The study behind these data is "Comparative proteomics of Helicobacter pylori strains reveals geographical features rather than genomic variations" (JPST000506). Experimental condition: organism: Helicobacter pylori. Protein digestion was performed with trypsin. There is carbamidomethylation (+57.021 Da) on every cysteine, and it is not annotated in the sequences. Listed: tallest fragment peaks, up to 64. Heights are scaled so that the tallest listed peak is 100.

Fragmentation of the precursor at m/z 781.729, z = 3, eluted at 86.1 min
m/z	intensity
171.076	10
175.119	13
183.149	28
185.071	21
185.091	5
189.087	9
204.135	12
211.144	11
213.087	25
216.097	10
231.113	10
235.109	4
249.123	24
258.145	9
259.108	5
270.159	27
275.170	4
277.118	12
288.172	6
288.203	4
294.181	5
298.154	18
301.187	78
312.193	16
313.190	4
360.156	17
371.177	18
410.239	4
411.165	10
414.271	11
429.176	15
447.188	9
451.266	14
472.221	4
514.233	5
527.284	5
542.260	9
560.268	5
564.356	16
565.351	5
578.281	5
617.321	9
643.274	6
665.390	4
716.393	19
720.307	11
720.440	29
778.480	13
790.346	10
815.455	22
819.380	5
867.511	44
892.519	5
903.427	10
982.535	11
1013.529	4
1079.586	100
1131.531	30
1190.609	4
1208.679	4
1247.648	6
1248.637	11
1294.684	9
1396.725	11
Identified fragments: 175.119 (y1 +R), 288.203 (y2 +I), 451.266 (y3 +Y), 564.356 (y4 +I), 720.440 (y6 +GV), 867.511 (y7 +F), 982.535 (y8 +D), 1079.586 (y9 +P), 1294.684 (y11 +SQ), 277.118 (b2 +EF), 578.281 (b5 +TSL), 259.108 (b2-H2O), 360.156 (b3-H2O), 447.188 (b4-H2O), 560.268 (b5-H2O), 720.307 (b6-H2O), 249.123 (a2), 294.181 (internal-PIT-H2O), 312.193 (internal-PIT), 371.177 (internal-LCP), 472.221 (internal-CPIT), 527.284 (internal-PITSQ)
Match: EFTSLCPITSQPDFGVIYIR
Conf.: 99%
Modifications: only the fixed ones; Calculated monoisotopic mass: 2342.1617 Da; Matched intensity: 42%; Cleavages seen: 11 of 19; Source protein: NADPH-dependent 7-cyano-7-deazaguanine reductase (queF, A0A377IPU2); Protein positions: 45-64; Protein's organism: Helicobacter pylori; Neutral mass: 2342.165 Da